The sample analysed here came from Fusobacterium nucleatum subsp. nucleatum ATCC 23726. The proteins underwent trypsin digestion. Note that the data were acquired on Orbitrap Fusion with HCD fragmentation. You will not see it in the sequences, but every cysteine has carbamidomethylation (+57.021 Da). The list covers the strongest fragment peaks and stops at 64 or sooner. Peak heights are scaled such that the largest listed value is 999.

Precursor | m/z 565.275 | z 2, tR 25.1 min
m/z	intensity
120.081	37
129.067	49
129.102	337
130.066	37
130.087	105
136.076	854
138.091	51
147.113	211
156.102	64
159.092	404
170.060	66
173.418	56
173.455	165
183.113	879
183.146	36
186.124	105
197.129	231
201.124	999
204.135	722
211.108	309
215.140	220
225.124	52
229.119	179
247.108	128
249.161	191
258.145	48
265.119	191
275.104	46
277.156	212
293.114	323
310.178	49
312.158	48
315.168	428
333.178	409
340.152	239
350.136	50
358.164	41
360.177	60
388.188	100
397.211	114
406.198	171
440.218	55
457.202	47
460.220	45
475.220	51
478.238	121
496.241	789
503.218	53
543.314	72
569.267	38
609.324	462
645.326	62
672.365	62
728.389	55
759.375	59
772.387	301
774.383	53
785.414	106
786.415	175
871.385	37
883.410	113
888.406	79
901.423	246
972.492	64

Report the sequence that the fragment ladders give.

Precursor neutral mass is 1128.535 Da (m/z 565.275, charge state 2+).

y fragments, read from the C-terminus, starting with one water and one proton (19.018):
y1 147.113: +128.095 = K
y2 204.135: +57.022 = G
y3 333.178: +129.043 = E
y4 496.241: +163.063 = Y
y5 609.324: +113.083 = L/I
y6 772.387: +163.063 = Y
y7 901.423: +129.036 = E
Delta mass, final y ion to intact peptide (MH+): 228.12 = a gap that could be D + L/I, or E + V

Beginning at a proton (1.007), read the b ions from the N-terminus:
b2 229.119: +228.112 = a gap that could be D + L/I, or E + V, or M + P
b3 358.164: +129.045 = E

Sequence with mass gaps: [228.112 Da]EYLYEGK. Leu and Ile weigh the same, so both are written L.

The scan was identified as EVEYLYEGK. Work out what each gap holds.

228.112: EV, 228.111 by calculation
The peptide's calculated mass is 1128.534 Da.

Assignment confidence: 99%
Assigned peaks:
* 201.124 = a2
* 136.076 = imm Y
* 496.241 = y4
* 204.135 = y2
* 609.324 = y5
* 315.168 = y3-H2O
* 333.178 = y3
* 129.102 = y1-H2O
* 293.114 = int. EY
* 211.108 = b2-H2O
* 772.387 = y6
* 901.423 = y7
* 340.152 = b3-H2O
* 277.156 = int. YL
* 147.113 = y1
* 265.119 = int. EY-CO
* 249.161 = int. YL-CO
* 229.119 = b2
* 406.198 = int. EYL
* 883.410 = y7-H2O
* 130.087 = y1-NH3
* 186.124 = y2-H2O
* 388.188 = int. EYL-H2O
* 440.218 = int. YLY
* 503.218 = b4-H2O
* 350.136 = int. YEG
* 275.104 = int. EY-H2O
* 358.164 = b3